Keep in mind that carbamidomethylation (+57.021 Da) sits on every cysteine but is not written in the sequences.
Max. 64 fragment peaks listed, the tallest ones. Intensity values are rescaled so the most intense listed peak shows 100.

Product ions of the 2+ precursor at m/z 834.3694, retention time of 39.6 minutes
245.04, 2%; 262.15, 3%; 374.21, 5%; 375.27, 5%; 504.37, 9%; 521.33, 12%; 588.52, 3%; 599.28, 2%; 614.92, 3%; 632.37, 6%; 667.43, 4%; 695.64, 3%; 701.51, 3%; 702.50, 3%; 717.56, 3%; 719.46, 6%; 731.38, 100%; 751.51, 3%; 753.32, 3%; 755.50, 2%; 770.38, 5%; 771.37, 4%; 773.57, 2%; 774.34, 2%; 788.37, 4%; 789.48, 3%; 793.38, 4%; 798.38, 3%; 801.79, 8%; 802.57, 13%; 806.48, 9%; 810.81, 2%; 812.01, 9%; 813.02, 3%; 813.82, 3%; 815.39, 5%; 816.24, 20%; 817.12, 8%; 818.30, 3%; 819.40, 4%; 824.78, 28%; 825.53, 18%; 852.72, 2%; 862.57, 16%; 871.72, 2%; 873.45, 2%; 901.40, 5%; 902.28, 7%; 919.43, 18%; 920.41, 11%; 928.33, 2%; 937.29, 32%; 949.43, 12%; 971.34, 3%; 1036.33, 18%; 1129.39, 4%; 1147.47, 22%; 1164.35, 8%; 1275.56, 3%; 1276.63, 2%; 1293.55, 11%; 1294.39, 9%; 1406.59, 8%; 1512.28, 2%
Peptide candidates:
- NM[Oxidation]IEQSSMPIFM[Oxidation]AH | 99%
PTMs: oxidation on M2 and oxidation on M12 | Chemical formula: C70H110N18O23S3 | Monoisotopic mass: 1666.7153 Da | Share of listed intensity explained: 58% | Bond coverage: 9 of 13 | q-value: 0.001 | From protein: Universal stress related protein (RL1868, Q1MI48) | Measured neutral mass: 1666.724 Da | Order not shown by the fragments: N1-M2, P9-I10, M12-H14
Peaks accounted for: 731.38 y6, 937.29 b8, 1147.47 b10, 919.43 b8-18, 1036.33 y9, 862.57 y7, 949.43 y8, 521.33 y4, 1293.55 y11, 1294.39 y11 iso1, 504.37 b4, 806.48 b7, 1406.59 y12, 632.37 b5, 719.46 b6, 375.27 b3, 374.21 y3, 1129.39 b10-18, 788.37 b7-18, 1275.56 y11-18, 262.15 b2, 245.04 b2-17

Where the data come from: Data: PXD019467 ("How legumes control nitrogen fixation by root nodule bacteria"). Species: Rhizobium johnstonii 3841. Conditions of this sample: strain: 3841; material: bacterial cells (nodule bacteroids mixed with free-living cells); mix: unlabelled pea nodule bacteroids vs 15N-labelled free-living cells (AMS with succinate). Peptides were generated by digestion with trypsin. MS/MS on LTQ Orbitrap, fragmentation by CID. MS2 resolution: low (0.5 m/z tolerance).